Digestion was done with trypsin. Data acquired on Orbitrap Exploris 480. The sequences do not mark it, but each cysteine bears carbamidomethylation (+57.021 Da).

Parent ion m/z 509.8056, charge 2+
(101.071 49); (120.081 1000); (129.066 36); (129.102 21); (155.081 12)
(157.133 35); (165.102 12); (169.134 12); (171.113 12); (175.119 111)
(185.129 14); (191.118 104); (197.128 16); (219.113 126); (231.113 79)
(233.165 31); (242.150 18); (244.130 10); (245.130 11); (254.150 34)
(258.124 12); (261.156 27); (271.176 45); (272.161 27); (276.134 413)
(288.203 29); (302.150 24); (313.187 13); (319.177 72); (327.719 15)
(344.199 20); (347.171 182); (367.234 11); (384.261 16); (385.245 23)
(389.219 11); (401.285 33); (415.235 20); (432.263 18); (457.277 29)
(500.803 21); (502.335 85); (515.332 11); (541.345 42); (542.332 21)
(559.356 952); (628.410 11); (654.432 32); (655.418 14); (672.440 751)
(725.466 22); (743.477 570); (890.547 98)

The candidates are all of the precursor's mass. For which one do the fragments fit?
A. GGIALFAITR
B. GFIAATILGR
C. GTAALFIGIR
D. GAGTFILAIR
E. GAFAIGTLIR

E, GAFAIGTLIR. b and y ions with a match: 1 for A, 3 for B, 2 for C, 4 for D and 11 for E.

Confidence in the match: 99%
Peaks accounted for: 175.119 y1, 288.203 y2, 401.285 y3, 502.335 y4, 559.356 y5, 672.440 y6, 743.477 y7, 890.547 y8, 129.066 b2, 276.134 b3, 347.171 b4, 271.176 y2-NH3, 384.261 y3-NH3, 541.345 y5-H2O, 542.332 y5-NH3, 654.432 y6-H2O, 655.418 y6-NH3, 327.719 y6-H2O++, 725.466 y7-H2O, 258.124 b3-H2O, 101.071 a2, 319.177 a4, 500.803 p-H2O++, 157.133 AI-CO internal, 171.113 IG internal, 185.129 AI internal, 191.118 AF-CO internal, 219.113 AF internal, 242.150 AIG internal, 254.150 IGT-H2O internal, 272.161 IGT internal, 385.245 IGTL internal, 389.219 FAIG internal, 120.081 imm. F